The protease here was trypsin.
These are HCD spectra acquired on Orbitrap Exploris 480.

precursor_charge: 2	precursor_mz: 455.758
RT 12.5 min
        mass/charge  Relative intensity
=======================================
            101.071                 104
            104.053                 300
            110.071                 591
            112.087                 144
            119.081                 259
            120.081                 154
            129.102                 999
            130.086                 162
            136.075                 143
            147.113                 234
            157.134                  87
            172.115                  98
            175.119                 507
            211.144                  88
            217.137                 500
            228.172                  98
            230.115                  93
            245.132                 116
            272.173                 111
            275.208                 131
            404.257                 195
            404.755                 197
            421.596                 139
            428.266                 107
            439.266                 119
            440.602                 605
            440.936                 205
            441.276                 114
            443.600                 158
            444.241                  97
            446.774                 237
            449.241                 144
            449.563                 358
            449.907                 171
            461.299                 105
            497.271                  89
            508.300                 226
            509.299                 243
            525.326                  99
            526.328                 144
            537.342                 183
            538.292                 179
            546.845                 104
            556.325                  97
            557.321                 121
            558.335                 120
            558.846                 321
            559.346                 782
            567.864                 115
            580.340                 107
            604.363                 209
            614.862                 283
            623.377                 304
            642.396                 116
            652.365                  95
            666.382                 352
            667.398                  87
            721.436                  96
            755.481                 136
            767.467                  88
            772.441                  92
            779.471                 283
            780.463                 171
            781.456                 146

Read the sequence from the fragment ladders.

The 2+ precursor ion, m/z 455.758, has neutral mass 909.501 Da.

The y ladder begins at 19.018 (water plus a proton) and is read from the C-terminus:
y1 147.113: +128.095 = K
y2 275.208: +128.095 = K
y4 537.342: +262.134 = possibly V + Y (order not shown)
y5 666.382: +129.040 = E
y6 779.471: +113.089 = L/I
MH+ exceeds the last y ion by 131.04, corresponding to M

What the steps support is MLE<262.134>KK; they leave the rest open. Mass does not tell L from I, so L stands for either.

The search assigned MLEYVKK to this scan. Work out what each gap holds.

YV weighs 262.132, for the gap of 262.134.
The whole peptide comes to 909.499 Da, against 909.501 measured.

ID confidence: near certain, 99%
Marked peaks:
y1+	147.11
y2+	275.21
y4+	537.34
y5+	666.38
y6+	779.47
b2+	245.13
y1-H2O+	129.10
y1-NH3+	130.09
a2+	217.14
M immonium	104.05
Y immonium	136.08